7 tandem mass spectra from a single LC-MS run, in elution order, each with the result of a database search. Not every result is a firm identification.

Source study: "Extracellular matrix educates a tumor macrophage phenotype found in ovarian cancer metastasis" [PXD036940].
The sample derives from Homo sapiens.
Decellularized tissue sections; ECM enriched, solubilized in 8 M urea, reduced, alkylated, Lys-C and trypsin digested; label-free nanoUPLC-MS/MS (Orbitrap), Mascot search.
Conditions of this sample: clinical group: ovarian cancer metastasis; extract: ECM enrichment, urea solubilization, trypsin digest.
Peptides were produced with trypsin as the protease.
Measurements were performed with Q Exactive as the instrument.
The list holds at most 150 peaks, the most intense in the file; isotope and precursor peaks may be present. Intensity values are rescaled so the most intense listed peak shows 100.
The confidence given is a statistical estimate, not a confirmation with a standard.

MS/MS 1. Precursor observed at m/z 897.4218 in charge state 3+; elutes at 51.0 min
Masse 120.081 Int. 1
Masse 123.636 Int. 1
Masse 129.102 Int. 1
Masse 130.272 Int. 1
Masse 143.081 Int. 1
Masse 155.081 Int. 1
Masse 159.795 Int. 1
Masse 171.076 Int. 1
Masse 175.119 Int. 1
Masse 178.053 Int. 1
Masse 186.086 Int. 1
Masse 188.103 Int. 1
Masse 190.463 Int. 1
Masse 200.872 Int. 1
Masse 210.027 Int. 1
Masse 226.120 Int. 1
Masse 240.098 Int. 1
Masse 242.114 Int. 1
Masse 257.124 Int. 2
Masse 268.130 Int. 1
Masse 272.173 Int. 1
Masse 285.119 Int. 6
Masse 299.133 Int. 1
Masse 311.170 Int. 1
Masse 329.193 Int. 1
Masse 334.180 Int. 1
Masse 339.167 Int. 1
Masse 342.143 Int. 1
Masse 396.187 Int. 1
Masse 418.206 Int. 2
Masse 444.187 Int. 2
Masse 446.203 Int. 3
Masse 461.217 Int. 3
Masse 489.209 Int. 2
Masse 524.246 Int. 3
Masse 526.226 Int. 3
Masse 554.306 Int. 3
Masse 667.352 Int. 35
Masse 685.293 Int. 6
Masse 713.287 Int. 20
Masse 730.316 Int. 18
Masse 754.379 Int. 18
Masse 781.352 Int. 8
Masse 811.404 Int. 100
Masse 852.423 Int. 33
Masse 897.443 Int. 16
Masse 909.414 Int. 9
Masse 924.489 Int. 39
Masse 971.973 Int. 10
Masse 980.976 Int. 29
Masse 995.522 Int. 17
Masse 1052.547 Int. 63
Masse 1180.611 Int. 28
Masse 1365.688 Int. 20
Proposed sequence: GFP(ox)GNP(ox)GAP(ox)GSP(ox)GPAGQQGAIGSP(ox)GPAGPR
Confidence: very low, 35%
Ions assigned:
120.081 → Imm-F
143.081 → int P(ox)G-CO
155.081 → int GP
171.076 → int P(ox)G
175.119 → y1
186.086 → int GQ
226.120 → int GPA
242.114 → int P(ox)GA
257.124 → int QQ
268.130 → int P(ox)GP
272.173 → y2
285.119 → int P(ox)GN
299.133 → int GAP(ox)G
329.193 → y3
334.180 → y7++
339.167 → int P(ox)GPA
342.143 → int GNP(ox)G
396.187 → int P(ox)GPAG
461.217 → a5
489.209 → b5
524.246 → int P(ox)GPAGQ
526.226 → int P(ox)GNP(ox)GA
554.306 → y6
667.352 → y7
713.287 → b8-NH3
730.316 → b8
754.379 → y8
811.404 → y9
852.423 → y19++
924.489 → y10
971.973 → y22-H2O++
980.976 → y22++
995.522 → y11
1052.547 → y12
1180.611 → y13
1365.688 → y15

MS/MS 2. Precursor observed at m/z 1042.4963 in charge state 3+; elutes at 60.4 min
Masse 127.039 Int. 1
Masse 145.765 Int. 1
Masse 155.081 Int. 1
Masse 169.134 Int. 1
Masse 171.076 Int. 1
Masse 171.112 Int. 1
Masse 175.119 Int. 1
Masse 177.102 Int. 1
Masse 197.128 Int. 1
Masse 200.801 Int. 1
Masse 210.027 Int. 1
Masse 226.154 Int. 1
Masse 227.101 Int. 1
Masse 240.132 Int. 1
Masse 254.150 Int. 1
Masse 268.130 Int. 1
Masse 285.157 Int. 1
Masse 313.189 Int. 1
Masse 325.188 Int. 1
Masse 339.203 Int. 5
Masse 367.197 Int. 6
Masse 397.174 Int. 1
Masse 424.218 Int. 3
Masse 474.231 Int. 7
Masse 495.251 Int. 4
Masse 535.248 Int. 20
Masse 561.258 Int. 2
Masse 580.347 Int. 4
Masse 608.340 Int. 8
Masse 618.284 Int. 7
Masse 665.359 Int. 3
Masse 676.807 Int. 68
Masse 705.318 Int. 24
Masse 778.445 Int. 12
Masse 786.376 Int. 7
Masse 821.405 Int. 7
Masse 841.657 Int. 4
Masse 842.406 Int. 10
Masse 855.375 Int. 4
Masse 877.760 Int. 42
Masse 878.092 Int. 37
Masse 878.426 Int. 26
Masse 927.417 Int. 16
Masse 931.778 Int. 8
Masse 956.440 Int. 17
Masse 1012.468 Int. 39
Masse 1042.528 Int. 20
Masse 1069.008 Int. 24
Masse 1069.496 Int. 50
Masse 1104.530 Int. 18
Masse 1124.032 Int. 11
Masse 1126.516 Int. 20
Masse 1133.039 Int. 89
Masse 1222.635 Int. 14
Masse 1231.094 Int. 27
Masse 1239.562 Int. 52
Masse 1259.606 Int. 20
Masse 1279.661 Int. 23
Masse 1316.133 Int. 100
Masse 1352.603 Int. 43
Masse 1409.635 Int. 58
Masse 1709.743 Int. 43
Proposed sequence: EWLRFQEAEYKFFEHHSTWAQAQR with an M+1 precursor
Confidence: low, 40%
Not ruled out: MSDEEARQSGGSSQAGVVTVSDVQELM(ox)RR (very low, 5%)
More than one peptide fits the precursor and some of the fragments.
Ions assigned (top candidate):
175.119 → y1
474.231 → y8++
676.807 → b10++
842.406 → b6-H2O
1012.468 → b15-NH3++
1352.603 → b10

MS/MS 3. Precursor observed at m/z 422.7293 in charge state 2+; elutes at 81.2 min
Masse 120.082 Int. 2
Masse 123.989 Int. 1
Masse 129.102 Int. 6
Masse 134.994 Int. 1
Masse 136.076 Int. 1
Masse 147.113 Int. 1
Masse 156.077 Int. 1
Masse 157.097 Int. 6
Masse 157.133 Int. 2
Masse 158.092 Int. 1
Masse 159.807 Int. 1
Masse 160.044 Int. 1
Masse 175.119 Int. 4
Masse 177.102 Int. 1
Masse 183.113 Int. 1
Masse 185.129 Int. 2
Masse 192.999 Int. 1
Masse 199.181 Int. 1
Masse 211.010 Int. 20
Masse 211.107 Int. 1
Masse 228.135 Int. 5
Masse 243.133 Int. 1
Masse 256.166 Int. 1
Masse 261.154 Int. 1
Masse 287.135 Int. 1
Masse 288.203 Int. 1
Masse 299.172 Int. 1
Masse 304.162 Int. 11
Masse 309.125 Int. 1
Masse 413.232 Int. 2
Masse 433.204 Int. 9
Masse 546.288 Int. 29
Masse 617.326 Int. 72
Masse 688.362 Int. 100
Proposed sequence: (carb)-LAALEER
Confidence: high, 85%
Ions assigned:
129.102 → a1
157.097 → b1
157.133 → int AL-CO
158.092 → y1-NH3
175.119 → y1
185.129 → int AL
228.135 → b2
243.133 → int LE
256.166 → int AAL
287.135 → y2-NH3
299.172 → b3
304.162 → y2
433.204 → y3
546.288 → y4
617.326 → y5
688.362 → y6

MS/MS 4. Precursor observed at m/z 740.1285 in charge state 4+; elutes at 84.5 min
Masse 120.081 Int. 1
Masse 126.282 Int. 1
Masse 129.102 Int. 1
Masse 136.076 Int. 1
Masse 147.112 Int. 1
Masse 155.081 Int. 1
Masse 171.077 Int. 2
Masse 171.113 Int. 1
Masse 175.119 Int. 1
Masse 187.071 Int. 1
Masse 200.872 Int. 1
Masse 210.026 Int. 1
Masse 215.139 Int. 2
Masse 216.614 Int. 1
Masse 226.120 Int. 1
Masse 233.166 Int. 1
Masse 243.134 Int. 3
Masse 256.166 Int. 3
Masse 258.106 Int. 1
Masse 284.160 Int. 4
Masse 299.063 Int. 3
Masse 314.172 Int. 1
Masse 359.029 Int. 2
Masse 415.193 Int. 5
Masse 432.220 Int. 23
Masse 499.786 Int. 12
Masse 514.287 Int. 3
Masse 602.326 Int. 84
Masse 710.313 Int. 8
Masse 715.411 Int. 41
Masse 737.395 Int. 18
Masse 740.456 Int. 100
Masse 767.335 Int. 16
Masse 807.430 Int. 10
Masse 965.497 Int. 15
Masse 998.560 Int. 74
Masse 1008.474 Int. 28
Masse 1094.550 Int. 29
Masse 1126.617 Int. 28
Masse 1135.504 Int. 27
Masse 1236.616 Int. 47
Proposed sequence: GPSGEAGTAGPP(ox)GTP(ox)GPQGLLGAP(ox)GILGLP(ox)GSR
Confidence: very low, 35%
Ions assigned:
155.081 → b2
171.077 → int P(ox)G
171.113 → int GL
175.119 → y1
187.071 → int GE
216.614 → y4++
226.120 → int PQ
284.160 → int P(ox)GI
415.193 → y4-NH3
432.220 → y4
499.786 → y10++
602.326 → y6
710.313 → b9-H2O
715.411 → y7
767.335 → b10-H2O
998.560 → y10
1126.617 → y12
1135.504 → b14-H2O

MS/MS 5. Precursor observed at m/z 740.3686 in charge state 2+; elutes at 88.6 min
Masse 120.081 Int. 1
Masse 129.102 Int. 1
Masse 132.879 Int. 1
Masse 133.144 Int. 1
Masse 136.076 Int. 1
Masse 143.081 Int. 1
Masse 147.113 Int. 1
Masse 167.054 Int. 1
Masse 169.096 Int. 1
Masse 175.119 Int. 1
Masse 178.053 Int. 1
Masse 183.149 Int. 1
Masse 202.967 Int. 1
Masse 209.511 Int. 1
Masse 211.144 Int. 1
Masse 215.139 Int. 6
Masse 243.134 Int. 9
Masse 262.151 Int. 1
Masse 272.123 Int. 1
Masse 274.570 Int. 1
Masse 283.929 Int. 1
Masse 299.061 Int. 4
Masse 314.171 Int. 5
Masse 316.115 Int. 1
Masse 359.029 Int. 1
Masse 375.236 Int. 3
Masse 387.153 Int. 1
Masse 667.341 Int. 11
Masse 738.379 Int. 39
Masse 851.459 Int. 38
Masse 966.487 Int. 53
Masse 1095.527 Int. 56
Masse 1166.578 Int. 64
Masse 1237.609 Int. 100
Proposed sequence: LEAAEDIAYQ(deam)LSR
Confidence: high, 95%
Ions assigned:
136.076 → Imm-Y
143.081 → int AA
175.119 → y1
215.139 → a2
243.134 → b2
262.151 → y2
272.123 → int EAA
314.171 → b3
316.115 → int AED
375.236 → y3
387.153 → int AAED
667.341 → y5
738.379 → y6
851.459 → y7
966.487 → y8
1095.527 → y9
1166.578 → y10
1237.609 → y11

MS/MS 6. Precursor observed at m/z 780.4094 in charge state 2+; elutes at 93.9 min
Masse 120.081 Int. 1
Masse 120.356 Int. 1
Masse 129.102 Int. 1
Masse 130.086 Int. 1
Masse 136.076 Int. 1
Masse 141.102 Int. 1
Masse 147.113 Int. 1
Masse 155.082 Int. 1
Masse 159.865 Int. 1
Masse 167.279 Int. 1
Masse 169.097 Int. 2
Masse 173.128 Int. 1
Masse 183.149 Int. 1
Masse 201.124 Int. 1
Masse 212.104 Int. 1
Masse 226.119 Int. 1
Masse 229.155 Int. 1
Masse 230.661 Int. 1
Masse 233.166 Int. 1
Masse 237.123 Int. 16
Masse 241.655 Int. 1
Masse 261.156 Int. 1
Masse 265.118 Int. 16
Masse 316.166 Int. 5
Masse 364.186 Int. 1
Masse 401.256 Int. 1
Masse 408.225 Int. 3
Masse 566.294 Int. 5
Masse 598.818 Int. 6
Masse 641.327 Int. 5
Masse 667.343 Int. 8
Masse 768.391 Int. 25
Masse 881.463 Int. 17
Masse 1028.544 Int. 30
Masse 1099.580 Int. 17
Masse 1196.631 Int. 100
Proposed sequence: TYVPAFITTSAFNK
Confidence: very high, 99%
Ions assigned:
120.081 → Imm-F
129.102 → y1-H2O
130.086 → y1-NH3
136.076 → Imm-Y
141.102 → int PA-CO
147.113 → y1
169.097 → int PA
237.123 → a2
261.156 → y2
265.118 → b2
316.166 → int PAF
364.186 → b3
408.225 → y3
566.294 → y5
598.818 → y11++
667.343 → y6
768.391 → y7
1028.544 → y9
1099.580 → y10
1196.631 → y11

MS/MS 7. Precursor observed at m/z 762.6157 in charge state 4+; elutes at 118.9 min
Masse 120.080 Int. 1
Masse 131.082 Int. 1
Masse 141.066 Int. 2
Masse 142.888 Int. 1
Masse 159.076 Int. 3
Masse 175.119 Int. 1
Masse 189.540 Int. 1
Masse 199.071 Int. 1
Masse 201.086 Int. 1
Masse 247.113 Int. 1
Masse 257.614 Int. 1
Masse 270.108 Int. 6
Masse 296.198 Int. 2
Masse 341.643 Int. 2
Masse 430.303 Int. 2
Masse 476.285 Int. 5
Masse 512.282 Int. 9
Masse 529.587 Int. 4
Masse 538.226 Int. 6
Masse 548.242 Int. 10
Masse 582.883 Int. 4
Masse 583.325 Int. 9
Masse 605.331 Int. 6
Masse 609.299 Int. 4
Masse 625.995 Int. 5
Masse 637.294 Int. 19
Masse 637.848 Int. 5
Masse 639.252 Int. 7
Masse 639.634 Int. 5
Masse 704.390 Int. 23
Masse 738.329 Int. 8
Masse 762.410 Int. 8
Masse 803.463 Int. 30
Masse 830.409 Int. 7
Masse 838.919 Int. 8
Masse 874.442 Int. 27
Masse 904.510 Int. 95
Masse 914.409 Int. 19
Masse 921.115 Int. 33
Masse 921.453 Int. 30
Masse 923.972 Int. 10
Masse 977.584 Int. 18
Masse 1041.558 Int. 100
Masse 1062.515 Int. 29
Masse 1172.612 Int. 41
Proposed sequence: ASEPDSTHVYNVAEFDLMHTVVESLTR
Confidence: very high, 99%
Ions assigned:
120.080 → Imm-F
131.082 → a2
141.066 → b2-H2O
159.076 → b2
175.119 → y1
201.086 → int AE
270.108 → b3-H2O
476.285 → y4
512.282 → y9-H2O++
538.226 → int PDSTH
605.331 → y5
637.294 → int PDSTHV
704.390 → y6
803.463 → y7
830.409 → y14-NH3++
838.919 → y14++
874.442 → y15++
904.510 → y8
923.972 → y16++
1041.558 → y9
1062.515 → y18++
1172.612 → y10